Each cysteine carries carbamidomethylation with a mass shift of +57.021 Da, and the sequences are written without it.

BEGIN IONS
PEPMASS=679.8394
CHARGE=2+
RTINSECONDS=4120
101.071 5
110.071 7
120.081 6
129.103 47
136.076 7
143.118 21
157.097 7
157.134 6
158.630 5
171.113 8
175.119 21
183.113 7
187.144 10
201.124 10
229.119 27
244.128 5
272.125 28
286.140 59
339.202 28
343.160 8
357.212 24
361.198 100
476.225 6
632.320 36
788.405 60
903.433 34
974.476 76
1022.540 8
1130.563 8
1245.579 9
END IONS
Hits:
* LDGVADGVGVDWR 0.99
Elemental formula: C59H91N17O20 | Calculated monoisotopic mass: 1357.6626 Da | Share of listed intensity explained: 83% | Backbone bonds with an ion: 10 of 12 | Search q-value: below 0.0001 | Residues whose order the peaks leave open: G7-V8, G9-V10
Labelled peaks: {"y1": 175.12, "y2": 361.20, "y3": 476.23, "y5": 632.32, "y7": 788.41, "y8": 903.43, "y9": 974.48, "y11": 1130.56, "y12": 1245.58, "b2": 229.12, "b3": 286.14, "a2": 201.12, "internal-GV-CO": 129.10, "internal-VA-CO": 143.12, "internal-GV": 157.10, "internal-VA": 171.11, "internal-DGV": 272.13, "internal-DGVA": 343.16}

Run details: The material is from Microbacterium sp. Proteolytic enzyme: trypsin. The instrument in this experiment was Q Exactive HF.